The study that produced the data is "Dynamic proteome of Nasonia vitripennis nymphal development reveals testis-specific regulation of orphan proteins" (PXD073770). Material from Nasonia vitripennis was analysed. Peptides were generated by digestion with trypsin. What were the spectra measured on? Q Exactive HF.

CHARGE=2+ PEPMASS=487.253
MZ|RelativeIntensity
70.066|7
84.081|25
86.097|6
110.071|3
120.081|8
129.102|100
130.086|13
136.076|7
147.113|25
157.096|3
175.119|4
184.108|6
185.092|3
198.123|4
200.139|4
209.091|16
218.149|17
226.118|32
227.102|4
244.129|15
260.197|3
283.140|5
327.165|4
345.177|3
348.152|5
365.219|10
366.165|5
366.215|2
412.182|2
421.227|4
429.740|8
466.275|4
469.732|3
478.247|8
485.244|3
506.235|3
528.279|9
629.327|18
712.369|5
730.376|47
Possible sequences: {"DKTTYFAK": "99%"}
Modified residues: none
Bonds covered: 7 of 7
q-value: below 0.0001
Precursor neutral mass: 972.491 Da
Fragment ions:
84.081	Imm-K-NH3
120.081	Imm-F
129.102	y1-H2O
130.086	y1-NH3
136.076	Imm-Y
147.113	y1
200.139	y2-H2O
218.149	y2
226.118	b2-H2O
227.102	b2-NH3
244.129	b2
327.165	b3-H2O
345.177	b3
348.152	int TTY-H2O
365.219	y3
366.165	int TTY
421.227	y7-NH3²⁺
429.740	y7²⁺
478.247	parent-H2O²⁺
528.279	y4
629.327	y5
712.369	y6-H2O
730.376	y6